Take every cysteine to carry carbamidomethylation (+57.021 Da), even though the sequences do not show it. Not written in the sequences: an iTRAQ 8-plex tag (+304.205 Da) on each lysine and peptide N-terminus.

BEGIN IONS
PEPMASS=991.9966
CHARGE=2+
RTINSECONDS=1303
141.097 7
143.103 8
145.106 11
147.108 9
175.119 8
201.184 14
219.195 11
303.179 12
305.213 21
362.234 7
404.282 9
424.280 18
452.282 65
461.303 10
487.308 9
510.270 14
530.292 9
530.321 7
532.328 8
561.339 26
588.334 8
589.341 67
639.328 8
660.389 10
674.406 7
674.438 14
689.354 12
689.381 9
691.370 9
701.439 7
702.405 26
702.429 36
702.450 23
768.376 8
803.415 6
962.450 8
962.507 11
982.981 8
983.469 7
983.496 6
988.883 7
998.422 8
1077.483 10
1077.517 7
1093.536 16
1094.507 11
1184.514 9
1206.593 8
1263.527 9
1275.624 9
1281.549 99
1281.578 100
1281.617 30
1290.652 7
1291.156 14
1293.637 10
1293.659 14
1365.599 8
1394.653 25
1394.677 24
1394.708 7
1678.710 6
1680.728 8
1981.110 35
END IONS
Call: FHLPGETEEEFSTR (prob. 0.90)
Calculated mass: 1981.9688 Da | Precursor mass error: +5.0 ppm | Matched intensity: 40% | Bond coverage: 6 of 13 | Protein: Uncharacterized protein (Ahy_A03g016212, A0A445E2J6) | Location: 239-252 | Taxon: Arachis hypogaea | Order not shown by the fragments: G5-E10, F11-T13
Ions assigned: 175.119 (y1) | 510.270 (y4) | 1184.514 (y10) | 1281.549 (y11) | 1394.653 (y12) | 452.282 (b1) | 589.341 (b2) | 702.429 (b3) | 424.280 (a1) | 561.339 (a2) | 674.438 (a3) | 982.981 (parent-18^2+) | 983.469 (parent-17^2+) | 305.213 (intact tag)

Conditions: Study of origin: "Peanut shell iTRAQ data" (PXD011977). Derived from Arachis hypogaea. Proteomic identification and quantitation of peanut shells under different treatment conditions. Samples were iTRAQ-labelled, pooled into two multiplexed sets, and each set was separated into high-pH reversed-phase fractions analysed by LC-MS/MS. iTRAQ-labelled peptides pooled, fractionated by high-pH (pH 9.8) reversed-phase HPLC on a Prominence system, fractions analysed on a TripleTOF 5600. Sample conditions: run type: fraction series; material: shell; extract: high-pH reversed-phase peptide fraction; itraq channels: mixed treatment conditions. Proteolysis was carried out with trypsin. The spectra were recorded on TripleTOF 5600.